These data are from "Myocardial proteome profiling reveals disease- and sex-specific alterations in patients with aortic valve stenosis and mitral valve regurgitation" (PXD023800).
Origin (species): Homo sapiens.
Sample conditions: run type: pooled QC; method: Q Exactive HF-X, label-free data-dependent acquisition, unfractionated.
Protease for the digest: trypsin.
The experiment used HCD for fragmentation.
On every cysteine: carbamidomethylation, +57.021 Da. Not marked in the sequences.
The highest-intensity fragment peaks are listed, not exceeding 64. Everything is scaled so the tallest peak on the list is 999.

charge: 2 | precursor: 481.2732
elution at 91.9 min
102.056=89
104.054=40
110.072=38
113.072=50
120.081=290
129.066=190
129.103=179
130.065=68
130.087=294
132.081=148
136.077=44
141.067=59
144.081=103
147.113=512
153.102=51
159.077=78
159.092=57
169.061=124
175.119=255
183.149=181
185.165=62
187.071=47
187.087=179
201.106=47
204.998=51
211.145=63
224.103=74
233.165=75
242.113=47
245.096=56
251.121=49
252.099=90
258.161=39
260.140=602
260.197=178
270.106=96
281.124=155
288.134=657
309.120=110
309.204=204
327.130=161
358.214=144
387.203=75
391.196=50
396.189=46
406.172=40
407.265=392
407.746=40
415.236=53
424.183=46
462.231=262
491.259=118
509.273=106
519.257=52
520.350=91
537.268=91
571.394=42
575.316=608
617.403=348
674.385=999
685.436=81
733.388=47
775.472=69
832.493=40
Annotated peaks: 102.056 -> a1, 120.081 -> imm F, 129.103 -> y1-H2O, 130.087 -> y1-NH3, 147.113 -> y1, 159.077 -> a2, 169.061 -> b2-H2O, 187.071 -> b2, 260.197 -> y2, 270.106 -> b3-H2O, 309.204 -> y5²⁺, 327.130 -> b4-H2O, 358.214 -> internal PIF, 407.265 -> y3, 407.746 -> y8-H2O²⁺, 415.236 -> internal GPIF, 424.183 -> b5-H2O, 520.350 -> y4, 537.268 -> b6-H2O, 617.403 -> y5, 775.472 -> y7, 832.493 -> y8
Best candidate: EGTGPIFIK (confident, 99%)
Modified residues: none; Elemental formula: C45H72N10O13; Theoretical neutral mass: 960.5280 Da; Mass error: +4.0 ppm; Explained intensity: 37%; Backbone bonds with an ion: 7 of 8; Protein match: Titin (TTN, Q8WZ42); Residues the ladder does not order: T3-G4